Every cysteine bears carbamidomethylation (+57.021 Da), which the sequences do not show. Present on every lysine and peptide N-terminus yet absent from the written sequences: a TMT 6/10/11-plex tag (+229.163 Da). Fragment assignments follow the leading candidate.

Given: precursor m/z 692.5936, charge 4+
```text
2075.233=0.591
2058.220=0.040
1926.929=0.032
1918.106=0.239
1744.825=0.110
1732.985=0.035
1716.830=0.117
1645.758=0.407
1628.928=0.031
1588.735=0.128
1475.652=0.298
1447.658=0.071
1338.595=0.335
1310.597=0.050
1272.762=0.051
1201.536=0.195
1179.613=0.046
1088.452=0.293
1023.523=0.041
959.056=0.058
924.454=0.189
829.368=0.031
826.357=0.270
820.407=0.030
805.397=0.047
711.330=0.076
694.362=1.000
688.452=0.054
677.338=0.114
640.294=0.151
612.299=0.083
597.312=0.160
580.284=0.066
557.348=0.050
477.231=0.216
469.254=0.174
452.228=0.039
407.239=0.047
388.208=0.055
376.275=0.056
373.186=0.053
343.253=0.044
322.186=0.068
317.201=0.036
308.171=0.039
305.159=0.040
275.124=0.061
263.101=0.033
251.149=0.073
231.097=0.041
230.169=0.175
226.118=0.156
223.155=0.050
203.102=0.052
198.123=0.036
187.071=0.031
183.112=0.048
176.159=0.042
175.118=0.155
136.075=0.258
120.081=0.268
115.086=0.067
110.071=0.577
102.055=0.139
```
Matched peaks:
y1 +R: 175.118
y2 +F: 322.186
y3 +F: 469.254
y4 +Q: 597.312
y5 +P: 694.362
y7 +TE: 924.454
y8 +V: 1023.523
y10 +GV: 1179.613
b1 +S: 317.201
b2 +C: 477.231
b3 +Y: 640.294
b4 +A: 711.330
b5 +D: 826.357
b7 +FD: 1088.452
b8 +I: 1201.536
b9 +H: 1338.595
b10 +H: 1475.652
b11 +I: 1588.735
b12 +G: 1645.758
b13 +V: 1744.825
y2-NH3: 305.159
y3-NH3: 452.228
y4-NH3: 580.284
y5-NH3: 677.338
y6-H2O: 805.397
b15-H2O: 1926.929
a3: 612.299
a9: 1310.597
a10: 1447.658
a13: 1716.830
internal-AD: 187.071
internal-PQ-CO: 198.123
internal-TE-CO: 203.102
internal-IH-CO: 223.155
internal-PQ: 226.118
internal-TE: 231.097
internal-IH: 251.149
internal-DF: 263.101
internal-HH: 275.124
internal-HIG: 308.171
internal-PQF: 373.186
internal-IHH: 388.208
internal-HIGV: 407.239
imm E: 102.055
imm H: 110.071
imm F: 120.081
imm Y: 136.075
tag ion: 230.169
Candidate peptides:
- SCYADFDIHHIGVVTEPQFFR (99%)
Mods: only the fixed ones
Chemical formula: C124[13C]4H184N31[15N]O35S
Calculated monoisotopic mass: 2766.3427 Da
Matched intensity: 83%
Source protein: EF-hand domain-containing protein (NEMVEDRAFT_v1g216927, A7SSV0)
Position in protein: 156-176
Observed mass: 2766.345 Da
Order not fixed by the main ion series: F6-D7, T15-E16

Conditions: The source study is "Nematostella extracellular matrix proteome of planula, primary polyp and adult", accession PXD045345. The origin of the sample is Nematostella vectensis. The sample: material: decellularized mesoglea (extracellular matrix). The proteins had been digested by trypsin. Data were collected on Q Exactive.